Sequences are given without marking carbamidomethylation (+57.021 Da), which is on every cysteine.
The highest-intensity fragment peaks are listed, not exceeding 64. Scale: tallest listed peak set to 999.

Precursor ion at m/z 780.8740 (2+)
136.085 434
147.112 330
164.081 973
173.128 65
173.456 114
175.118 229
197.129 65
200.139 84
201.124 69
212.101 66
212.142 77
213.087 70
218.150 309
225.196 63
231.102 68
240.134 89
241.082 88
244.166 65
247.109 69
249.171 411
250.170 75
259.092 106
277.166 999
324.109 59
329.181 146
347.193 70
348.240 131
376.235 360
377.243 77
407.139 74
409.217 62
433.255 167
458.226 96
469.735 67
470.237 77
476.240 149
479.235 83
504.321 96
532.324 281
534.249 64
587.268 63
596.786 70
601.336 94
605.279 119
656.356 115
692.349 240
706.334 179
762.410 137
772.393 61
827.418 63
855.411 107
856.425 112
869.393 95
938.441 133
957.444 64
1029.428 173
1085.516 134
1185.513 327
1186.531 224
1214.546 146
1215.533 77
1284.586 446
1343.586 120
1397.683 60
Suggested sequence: [Delta:H(2)C(2)]-HLVGVCYTEEEAK
Chance of being right: 0.90
Calculated monoisotopic mass: 1559.7290 Da
Bonds covered: 12 of 12
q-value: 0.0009
Protein match: Cytochrome c1, heme protein, mitochondrial (Cyc1, Q9D0M3)
Protein's organism: Mus musculus
Matched peaks:
136.085	a1
147.112	y1
164.081	b1
200.139	y2-H2O
201.124	y2-NH3
218.150	y2
241.082	internal EE-H2O
249.171	a2
259.092	internal EE
277.166	b2
329.181	y3-H2O
347.193	y3
348.240	a3
376.235	b3
433.255	b4
458.226	y4-H2O
469.735	b8-H2O++
470.237	b8-H2O++ 13C
476.240	y4
532.324	b5
534.249	b9-H2O++
587.268	y5-H2O
605.279	y5
692.349	b6
706.334	y6
855.411	b7
869.393	y7
938.441	b8-H2O
1029.428	y8
1085.516	b9
1185.513	y10
1214.546	b10
1284.586	y11
1343.586	b11
1397.683	y12

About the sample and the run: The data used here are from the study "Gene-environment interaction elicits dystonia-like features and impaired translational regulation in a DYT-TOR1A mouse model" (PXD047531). The sample was prepared from Mus musculus. The study tests whether a peripheral nerve crush injury triggers dystonia-like movement in mice carrying the DYT-TOR1A knock-in mutation, compared with wild-type mice. Cortex, striatum and cerebellum from injured and naive animals were profiled by proteomics as part of a multi-omic analysis. The digest was prepared with trypsin. The mass spectrometer used was Orbitrap Fusion, with HCD as the fragmentation method.